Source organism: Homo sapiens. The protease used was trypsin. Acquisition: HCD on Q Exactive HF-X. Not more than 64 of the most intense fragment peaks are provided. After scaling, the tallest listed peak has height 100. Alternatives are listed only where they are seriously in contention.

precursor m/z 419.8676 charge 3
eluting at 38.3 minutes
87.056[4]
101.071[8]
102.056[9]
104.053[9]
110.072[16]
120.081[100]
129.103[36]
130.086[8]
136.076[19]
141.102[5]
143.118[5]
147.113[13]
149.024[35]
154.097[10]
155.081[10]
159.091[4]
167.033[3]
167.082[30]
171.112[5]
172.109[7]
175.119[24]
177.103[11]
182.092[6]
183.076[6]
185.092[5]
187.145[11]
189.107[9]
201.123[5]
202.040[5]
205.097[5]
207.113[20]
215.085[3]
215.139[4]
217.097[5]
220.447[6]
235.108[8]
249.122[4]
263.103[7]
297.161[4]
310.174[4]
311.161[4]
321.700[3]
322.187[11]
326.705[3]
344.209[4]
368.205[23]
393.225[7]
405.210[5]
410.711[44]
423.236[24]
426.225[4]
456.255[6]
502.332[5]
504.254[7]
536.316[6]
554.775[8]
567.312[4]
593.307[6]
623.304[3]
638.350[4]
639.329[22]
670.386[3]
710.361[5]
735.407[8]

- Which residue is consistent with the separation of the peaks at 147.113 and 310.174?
  Gap: 163.061 | Match: tyrosine (Y) | Residue mass: 163.063

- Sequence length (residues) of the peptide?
  Peptide length = 10 residues.

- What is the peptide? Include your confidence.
  EMFDPAEKYK (90%)

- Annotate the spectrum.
  120.08 imm(F); 129.10 y1-H2O; 368.21 y6++; 136.08 imm(Y); 147.11 y1; 102.06 a1; 104.05 imm(M); 130.09 y1-NH3; 735.41 y6; 638.35 y5; 567.31 y4; 311.16 y5-NH3++; 310.17 y2

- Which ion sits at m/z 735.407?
  m/z 735.407 is labelled y6, which refers to the last 6 residues (PAEKYK), charge 1+.